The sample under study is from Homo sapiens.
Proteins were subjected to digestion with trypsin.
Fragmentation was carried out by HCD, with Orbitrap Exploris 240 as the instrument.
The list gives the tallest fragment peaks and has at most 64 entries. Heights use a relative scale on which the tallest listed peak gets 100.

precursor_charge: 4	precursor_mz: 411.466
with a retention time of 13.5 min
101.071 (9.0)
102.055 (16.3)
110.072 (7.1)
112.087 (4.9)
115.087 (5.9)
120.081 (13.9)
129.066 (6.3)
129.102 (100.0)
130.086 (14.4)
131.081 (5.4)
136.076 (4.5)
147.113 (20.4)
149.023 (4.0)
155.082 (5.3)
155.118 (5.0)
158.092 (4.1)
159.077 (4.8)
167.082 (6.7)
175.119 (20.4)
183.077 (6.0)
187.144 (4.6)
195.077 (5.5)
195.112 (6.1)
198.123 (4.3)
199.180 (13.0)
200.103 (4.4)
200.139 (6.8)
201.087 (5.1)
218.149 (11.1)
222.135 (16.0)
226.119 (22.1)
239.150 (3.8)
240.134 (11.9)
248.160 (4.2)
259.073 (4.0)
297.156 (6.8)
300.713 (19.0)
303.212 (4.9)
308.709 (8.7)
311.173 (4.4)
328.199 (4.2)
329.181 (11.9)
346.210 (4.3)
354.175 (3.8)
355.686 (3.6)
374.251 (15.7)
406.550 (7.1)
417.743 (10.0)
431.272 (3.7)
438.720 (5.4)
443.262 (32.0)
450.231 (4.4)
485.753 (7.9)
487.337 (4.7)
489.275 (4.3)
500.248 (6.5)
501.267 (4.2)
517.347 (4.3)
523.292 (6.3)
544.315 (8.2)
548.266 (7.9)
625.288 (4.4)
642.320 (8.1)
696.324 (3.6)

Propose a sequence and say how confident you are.
KQNEAAKEAETPQAK
Confidence in the match: almost certain

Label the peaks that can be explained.
y1-18 129.102, y4 443.262, y1 147.113, imm. E 102.055, y4^2 222.135, y1-17 130.086, b2-18^2 120.081, b2-17 240.134, y3-17 329.181, y2 218.149, imm. Q 101.071, y5 544.315, b6 642.320, b9^2 485.753, internal-PQA 297.156, y2-18 200.139, b4 500.248, b8^2 450.231, b6-17 625.288, y3 346.210, y9^2 501.267, y3-18 328.199, b2-18 239.150, b3-17 354.175

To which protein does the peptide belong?
Nucleolar and coiled-body phosphoprotein 1 (NOLC1, Q14978), residues 587 to 601.

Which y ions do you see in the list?
y1, y2, y3, y4, y5 and y9.

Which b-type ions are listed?
b4, b6, b8 and b9.

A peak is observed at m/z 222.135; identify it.
The peak at m/z 222.135 is assigned to y4^2, which represents the last 4 residues (PQAK), charge 2+.